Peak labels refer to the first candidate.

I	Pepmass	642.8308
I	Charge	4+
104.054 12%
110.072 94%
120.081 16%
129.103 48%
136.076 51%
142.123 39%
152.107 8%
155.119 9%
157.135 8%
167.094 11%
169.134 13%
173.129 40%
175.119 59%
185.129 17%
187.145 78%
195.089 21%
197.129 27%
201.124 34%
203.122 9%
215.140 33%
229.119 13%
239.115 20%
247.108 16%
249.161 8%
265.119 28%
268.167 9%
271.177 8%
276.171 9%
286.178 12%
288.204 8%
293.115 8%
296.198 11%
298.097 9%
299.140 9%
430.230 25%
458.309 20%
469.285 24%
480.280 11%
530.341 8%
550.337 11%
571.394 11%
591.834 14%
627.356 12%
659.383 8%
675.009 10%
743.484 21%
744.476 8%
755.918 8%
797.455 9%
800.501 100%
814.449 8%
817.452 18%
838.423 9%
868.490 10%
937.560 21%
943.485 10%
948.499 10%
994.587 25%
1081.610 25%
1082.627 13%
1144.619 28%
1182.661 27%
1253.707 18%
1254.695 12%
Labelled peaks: 104.054 (imm(M)), 110.072 (imm(H)), 157.135 (LA-CO internal), 167.094 (GH-CO internal), 173.129 (TV-CO internal), 175.119 (y1), 185.129 (LA internal), 187.145 (a2), 195.089 (GH internal), 197.129 (b2-H2O), 201.124 (TV internal), 215.140 (b2), 239.115 (TH internal), 268.167 (LAT-H2O internal), 271.177 (y2-NH3), 286.178 (LAT internal), 288.204 (y2), 296.198 (b3-H2O), 298.097 (HC(cam) internal), 458.309 (y4), 469.285 (y9^2+), 571.394 (y5), 591.834 (y12^2+), 627.356 (y13^2+), 675.009 (y20^3+), 743.484 (y7), 755.918 (y16^2+), 800.501 (y8), 937.560 (y9), 943.485 (y19^2+), 994.587 (y10), 1081.610 (y11), 1182.661 (y12), 1253.707 (y13)
Candidate peptides:
1. ITVMTHC(cam)NTGSLATSGHGTALGIIR | secure
Modifications: carbamidomethylation on C7
Chemical formula: C107H182N34O35S2
Precursor mass error: -0.3 ppm
Share of listed intensity explained: 64%
Protein match: Methylthioribose-1-phosphate isomerase (mri-1, Q7S4G7)
Taxon: Neurospora crassa

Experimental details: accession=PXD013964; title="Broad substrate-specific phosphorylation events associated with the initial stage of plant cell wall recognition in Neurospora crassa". The sample analysed here came from Neurospora crassa. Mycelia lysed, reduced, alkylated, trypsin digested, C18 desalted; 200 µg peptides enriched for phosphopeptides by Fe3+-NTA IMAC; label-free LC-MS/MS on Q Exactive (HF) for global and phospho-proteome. Proteins were digested with trypsin.